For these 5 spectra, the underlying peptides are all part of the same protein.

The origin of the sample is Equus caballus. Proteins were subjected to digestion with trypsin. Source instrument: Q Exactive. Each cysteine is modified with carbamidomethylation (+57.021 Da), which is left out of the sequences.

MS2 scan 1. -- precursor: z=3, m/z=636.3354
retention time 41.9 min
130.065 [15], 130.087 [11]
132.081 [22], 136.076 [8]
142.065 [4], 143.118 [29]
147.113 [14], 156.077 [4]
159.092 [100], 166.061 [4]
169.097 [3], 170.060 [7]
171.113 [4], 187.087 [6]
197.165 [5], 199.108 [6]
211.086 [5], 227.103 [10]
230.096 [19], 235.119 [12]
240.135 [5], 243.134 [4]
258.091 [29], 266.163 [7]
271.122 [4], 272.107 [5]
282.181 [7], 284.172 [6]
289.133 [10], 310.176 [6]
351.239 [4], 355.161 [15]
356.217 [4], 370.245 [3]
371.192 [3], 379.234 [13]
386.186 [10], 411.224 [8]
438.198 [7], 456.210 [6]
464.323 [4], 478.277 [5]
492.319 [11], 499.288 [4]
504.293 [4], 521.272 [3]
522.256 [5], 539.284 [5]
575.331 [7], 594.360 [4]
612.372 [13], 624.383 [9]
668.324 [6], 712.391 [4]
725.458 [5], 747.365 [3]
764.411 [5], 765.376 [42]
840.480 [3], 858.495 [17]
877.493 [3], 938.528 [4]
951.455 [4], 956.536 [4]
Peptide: KQIEILSGSWPEQTYK
Assignment confidence: 99%
Fragment annotation:
130.065 [15] <unknown>, 130.087 [11] <y1-NH3>
132.081 [22] <unknown>, 136.076 [8] <imm. Y>
142.065 [4] <unknown>, 143.118 [29] <unknown>
147.113 [14] <y1>, 156.077 [4] <unknown>
159.092 [100] <imm. W>, 166.061 [4] <unknown>
169.097 [3] <unknown>, 170.060 [7] <unknown>
171.113 [4] <unknown>, 187.087 [6] <unknown>
197.165 [5] <unknown>, 199.108 [6] <internal PE-CO>
211.086 [5] <unknown>, 227.103 [10] <internal PE>
230.096 [19] <unknown>, 235.119 [12] <unknown>
240.135 [5] <b2-NH3>, 243.134 [4] <internal IE>
258.091 [29] <unknown>, 266.163 [7] <unknown>
271.122 [4] <unknown>, 272.107 [5] <unknown>
282.181 [7] <unknown>, 284.172 [6] <unknown>
289.133 [10] <unknown>, 310.176 [6] <y2>
351.239 [4] <unknown>, 355.161 [15] <internal PEQ>
356.217 [4] <internal IEI>, 370.245 [3] <b3>
371.192 [3] <internal QIE>, 379.234 [13] <unknown>
386.186 [10] <unknown>, 411.224 [8] <y3>
438.198 [7] <unknown>, 456.210 [6] <internal PEQT>
464.323 [4] <unknown>, 478.277 [5] <unknown>
492.319 [11] <unknown>, 499.288 [4] <b4>
504.293 [4] <unknown>, 521.272 [3] <y4-H2O>
522.256 [5] <y4-NH3>, 539.284 [5] <y4>
575.331 [7] <unknown>, 594.360 [4] <b5-H2O>
612.372 [13] <b5>, 624.383 [9] <unknown>
668.324 [6] <y5>, 712.391 [4] <unknown>
725.458 [5] <b6>, 747.365 [3] <y6-H2O>
764.411 [5] <unknown>, 765.376 [42] <y6>
840.480 [3] <unknown>, 858.495 [17] <unknown>
877.493 [3] <unknown>, 938.528 [4] <b9-H2O>
951.455 [4] <y7>, 956.536 [4] <b9>

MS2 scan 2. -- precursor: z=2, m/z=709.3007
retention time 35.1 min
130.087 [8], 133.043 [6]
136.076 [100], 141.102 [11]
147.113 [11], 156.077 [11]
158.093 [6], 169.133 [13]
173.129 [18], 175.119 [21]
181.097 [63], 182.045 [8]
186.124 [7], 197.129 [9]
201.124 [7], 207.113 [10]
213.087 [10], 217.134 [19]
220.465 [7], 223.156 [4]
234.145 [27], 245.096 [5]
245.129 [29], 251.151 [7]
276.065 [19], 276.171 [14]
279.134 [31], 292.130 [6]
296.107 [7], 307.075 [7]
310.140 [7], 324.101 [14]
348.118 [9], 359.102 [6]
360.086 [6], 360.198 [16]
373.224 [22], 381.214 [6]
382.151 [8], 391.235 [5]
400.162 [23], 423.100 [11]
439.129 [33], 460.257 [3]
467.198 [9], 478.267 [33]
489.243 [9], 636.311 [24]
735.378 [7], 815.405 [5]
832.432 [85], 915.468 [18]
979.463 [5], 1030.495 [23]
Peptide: YCDM[+15.9949]PVFENAR
Assignment confidence: 99%
Fragment annotation:
130.087 [8] <unknown>, 133.043 [6] <imm. C(cam)>
136.076 [100] <imm. Y>, 141.102 [11] <unknown>
147.113 [11] <unknown>, 156.077 [11] <unknown>
158.093 [6] <y1-NH3>, 169.133 [13] <unknown>
173.129 [18] <unknown>, 175.119 [21] <y1>
181.097 [63] <unknown>, 182.045 [8] <unknown>
186.124 [7] <unknown>, 197.129 [9] <unknown>
201.124 [7] <unknown>, 207.113 [10] <unknown>
213.087 [10] <unknown>, 217.134 [19] <unknown>
220.465 [7] <unknown>, 223.156 [4] <unknown>
234.145 [27] <unknown>, 245.096 [5] <unknown>
245.129 [29] <unknown>, 251.151 [7] <unknown>
276.065 [19] <unknown>, 276.171 [14] <unknown>
279.134 [31] <unknown>, 292.130 [6] <unknown>
296.107 [7] <a2>, 307.075 [7] <unknown>
310.140 [7] <unknown>, 324.101 [14] <b2>
348.118 [9] <unknown>, 359.102 [6] <unknown>
360.086 [6] <unknown>, 360.198 [16] <y3>
373.224 [22] <unknown>, 381.214 [6] <unknown>
382.151 [8] <unknown>, 391.235 [5] <unknown>
400.162 [23] <unknown>, 423.100 [11] <internal CDM[+15.9949]>
439.129 [33] <b3>, 460.257 [3] <unknown>
467.198 [9] <unknown>, 478.267 [33] <unknown>
489.243 [9] <y4>, 636.311 [24] <y5>
735.378 [7] <y6>, 815.405 [5] <y7-NH3>
832.432 [85] <y7>, 915.468 [18] <y8-CH4SO>
979.463 [5] <y8>, 1030.495 [23] <y9-CH4SO>

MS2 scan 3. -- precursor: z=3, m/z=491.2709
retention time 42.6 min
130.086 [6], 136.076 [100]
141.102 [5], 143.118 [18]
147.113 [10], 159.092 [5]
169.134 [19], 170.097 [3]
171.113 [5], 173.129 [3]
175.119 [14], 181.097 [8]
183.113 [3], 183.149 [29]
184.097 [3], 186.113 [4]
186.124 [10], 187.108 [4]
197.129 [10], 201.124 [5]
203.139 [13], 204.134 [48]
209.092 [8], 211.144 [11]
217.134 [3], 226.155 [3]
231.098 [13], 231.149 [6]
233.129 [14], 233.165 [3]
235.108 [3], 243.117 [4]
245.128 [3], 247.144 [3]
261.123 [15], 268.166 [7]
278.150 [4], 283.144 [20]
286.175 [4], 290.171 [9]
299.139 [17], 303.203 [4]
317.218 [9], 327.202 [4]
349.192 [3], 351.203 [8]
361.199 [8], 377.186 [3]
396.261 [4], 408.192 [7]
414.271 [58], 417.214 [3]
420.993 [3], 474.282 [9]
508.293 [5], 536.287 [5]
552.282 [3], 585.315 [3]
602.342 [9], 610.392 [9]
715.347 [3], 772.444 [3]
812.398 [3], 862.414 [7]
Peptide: YYKPYFPVPIGK
Assignment confidence: 99%
Fragment annotation:
130.086 [6] <y1-NH3>, 136.076 [100] <imm. Y>
141.102 [5] <unknown>, 143.118 [18] <internal IG-CO>
147.113 [10] <y1>, 159.092 [5] <unknown>
169.134 [19] <internal PV-CO>, 170.097 [3] <unknown>
171.113 [5] <internal IG>, 173.129 [3] <unknown>
175.119 [14] <unknown>, 181.097 [8] <unknown>
183.113 [3] <unknown>, 183.149 [29] <internal PI-CO>
184.097 [3] <unknown>, 186.113 [4] <unknown>
186.124 [10] <y2-H2O>, 187.108 [4] <y2-NH3>
197.129 [10] <internal PV>, 201.124 [5] <unknown>
203.139 [13] <unknown>, 204.134 [48] <y2>
209.092 [8] <unknown>, 211.144 [11] <internal PI>
217.134 [3] <internal FP-CO>, 226.155 [3] <internal KP>
231.098 [13] <unknown>, 231.149 [6] <unknown>
233.129 [14] <internal PY-CO>, 233.165 [3] <unknown>
235.108 [3] <unknown>, 243.117 [4] <unknown>
245.128 [3] <internal FP>, 247.144 [3] <unknown>
261.123 [15] <internal PY>, 268.166 [7] <internal PIG>
278.150 [4] <unknown>, 283.144 [20] <unknown>
286.175 [4] <unknown>, 290.171 [9] <unknown>
299.139 [17] <a2>, 303.203 [4] <unknown>
317.218 [9] <y3>, 327.202 [4] <unknown>
349.192 [3] <unknown>, 351.203 [8] <unknown>
361.199 [8] <unknown>, 377.186 [3] <unknown>
396.261 [4] <y4-H2O>, 408.192 [7] <internal PYF>
414.271 [58] <y4>, 417.214 [3] <unknown>
420.993 [3] <unknown>, 474.282 [9] <unknown>
508.293 [5] <unknown>, 536.287 [5] <internal KPYF>
552.282 [3] <b4>, 585.315 [3] <unknown>
602.342 [9] <unknown>, 610.392 [9] <y6>
715.347 [3] <b5>, 772.444 [3] <unknown>
812.398 [3] <unknown>, 862.414 [7] <b6>

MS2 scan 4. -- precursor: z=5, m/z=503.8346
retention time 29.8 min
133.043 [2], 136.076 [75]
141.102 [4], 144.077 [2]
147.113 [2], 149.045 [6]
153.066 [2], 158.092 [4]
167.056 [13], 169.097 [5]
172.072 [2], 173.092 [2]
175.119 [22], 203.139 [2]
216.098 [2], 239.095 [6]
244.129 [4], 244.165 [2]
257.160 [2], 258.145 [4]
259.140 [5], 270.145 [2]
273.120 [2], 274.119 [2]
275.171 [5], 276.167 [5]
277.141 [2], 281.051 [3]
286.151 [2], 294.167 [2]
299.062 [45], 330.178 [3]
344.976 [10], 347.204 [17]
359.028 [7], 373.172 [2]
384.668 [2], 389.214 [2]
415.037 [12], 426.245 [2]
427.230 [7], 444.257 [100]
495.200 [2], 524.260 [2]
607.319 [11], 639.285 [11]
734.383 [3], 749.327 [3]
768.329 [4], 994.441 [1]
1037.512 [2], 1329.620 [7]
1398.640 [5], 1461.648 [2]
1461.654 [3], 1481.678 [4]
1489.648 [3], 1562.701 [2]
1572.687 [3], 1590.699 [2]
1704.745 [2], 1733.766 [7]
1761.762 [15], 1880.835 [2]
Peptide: HRTEDEIRYECTNGFYPATR
Assignment confidence: 99%
Fragment annotation:
133.043 [2] <imm. C(cam)>, 136.076 [75] <imm. Y>
141.102 [4] <internal PA-CO>, 144.077 [2] <internal NG-CO>
147.113 [2] <unknown>, 149.045 [6] <unknown>
153.066 [2] <unknown>, 158.092 [4] <y1-NH3>
167.056 [13] <unknown>, 169.097 [5] <internal PA>
172.072 [2] <internal NG>, 173.092 [2] <internal AT>
175.119 [22] <y1>, 203.139 [2] <unknown>
216.098 [2] <internal TN>, 239.095 [6] <unknown>
244.129 [4] <unknown>, 244.165 [2] <unknown>
257.160 [2] <unknown>, 258.145 [4] <unknown>
259.140 [5] <y2-NH3>, 270.145 [2] <internal PAT>
273.120 [2] <internal TNG>, 274.119 [2] <unknown>
275.171 [5] <unknown>, 276.167 [5] <y2>
277.141 [2] <b2-NH3>, 281.051 [3] <unknown>
286.151 [2] <unknown>, 294.167 [2] <b2>
299.062 [45] <unknown>, 330.178 [3] <y3-NH3>
344.976 [10] <unknown>, 347.204 [17] <y3>
359.028 [7] <unknown>, 373.172 [2] <unknown>
384.668 [2] <b6^2>, 389.214 [2] <unknown>
415.037 [12] <unknown>, 426.245 [2] <y4-H2O>
427.230 [7] <y4-NH3>, 444.257 [100] <y4>
495.200 [2] <unknown>, 524.260 [2] <b4>
607.319 [11] <y5>, 639.285 [11] <b5>
734.383 [3] <unknown>, 749.327 [3] <unknown>
768.329 [4] <b6>, 994.441 [1] <unknown>
1037.512 [2] <b8>, 1329.620 [7] <b10>
1398.640 [5] <unknown>, 1461.648 [2] <unknown>
1461.654 [3] <a11>, 1481.678 [4] <unknown>
1489.648 [3] <b11>, 1562.701 [2] <a12>
1572.687 [3] <b12-H2O>, 1590.699 [2] <b12>
1704.745 [2] <b13>, 1733.766 [7] <a14>
1761.762 [15] <b14>, 1880.835 [2] <unknown>

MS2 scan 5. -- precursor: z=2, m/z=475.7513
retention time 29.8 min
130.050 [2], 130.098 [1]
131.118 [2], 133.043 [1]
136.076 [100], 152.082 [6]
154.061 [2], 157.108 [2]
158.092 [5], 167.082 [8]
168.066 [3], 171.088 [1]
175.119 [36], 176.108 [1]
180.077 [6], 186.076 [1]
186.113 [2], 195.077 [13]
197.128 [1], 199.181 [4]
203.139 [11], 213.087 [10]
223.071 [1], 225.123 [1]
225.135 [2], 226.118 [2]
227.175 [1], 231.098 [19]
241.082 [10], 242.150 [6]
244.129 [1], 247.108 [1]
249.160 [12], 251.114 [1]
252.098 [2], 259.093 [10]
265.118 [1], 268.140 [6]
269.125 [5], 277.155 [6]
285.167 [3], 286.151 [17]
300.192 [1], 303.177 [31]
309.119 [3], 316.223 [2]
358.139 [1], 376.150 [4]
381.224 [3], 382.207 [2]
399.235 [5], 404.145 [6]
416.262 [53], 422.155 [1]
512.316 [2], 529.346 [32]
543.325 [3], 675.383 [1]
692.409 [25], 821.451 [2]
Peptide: EEYLIQR
Assignment confidence: 99%
Fragment annotation:
130.050 [2] <unknown>, 130.098 [1] <unknown>
131.118 [2] <unknown>, 133.043 [1] <unknown>
136.076 [100] <imm. Y>, 152.082 [6] <unknown>
154.061 [2] <unknown>, 157.108 [2] <y1-H2O>
158.092 [5] <y1-NH3>, 167.082 [8] <unknown>
168.066 [3] <unknown>, 171.088 [1] <unknown>
175.119 [36] <y1>, 176.108 [1] <unknown>
180.077 [6] <unknown>, 186.076 [1] <unknown>
186.113 [2] <unknown>, 195.077 [13] <unknown>
197.128 [1] <unknown>, 199.181 [4] <internal LI-CO>
203.139 [11] <unknown>, 213.087 [10] <unknown>
223.071 [1] <unknown>, 225.123 [1] <unknown>
225.135 [2] <unknown>, 226.118 [2] <unknown>
227.175 [1] <internal LI>, 231.098 [19] <a2>
241.082 [10] <b2-H2O>, 242.150 [6] <internal IQ>
244.129 [1] <unknown>, 247.108 [1] <unknown>
249.160 [12] <internal YL-CO>, 251.114 [1] <unknown>
252.098 [2] <unknown>, 259.093 [10] <b2>
265.118 [1] <unknown>, 268.140 [6] <unknown>
269.125 [5] <unknown>, 277.155 [6] <internal YL>
285.167 [3] <y2-H2O>, 286.151 [17] <y2-NH3>
300.192 [1] <unknown>, 303.177 [31] <y2>
309.119 [3] <unknown>, 316.223 [2] <unknown>
358.139 [1] <unknown>, 376.150 [4] <unknown>
381.224 [3] <unknown>, 382.207 [2] <unknown>
399.235 [5] <y3-NH3>, 404.145 [6] <b3-H2O>
416.262 [53] <y3>, 422.155 [1] <b3>
512.316 [2] <y4-NH3>, 529.346 [32] <y4>
543.325 [3] <unknown>, 675.383 [1] <y5-NH3>
692.409 [25] <y5>, 821.451 [2] <y6>

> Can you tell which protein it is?
Complement factor H (CFH, F7E3H8).

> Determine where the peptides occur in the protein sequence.
KQIEILSGSWPEQTYK (36-51), HRTEDEIRYECTNGFYPATR (292-311), YYKPYFPVPIGK (348-359), YCDMPVFENAR (516-526), EEYLIQR (847-853).

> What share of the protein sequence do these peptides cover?
That is 66 of 1192 residues, so 6%.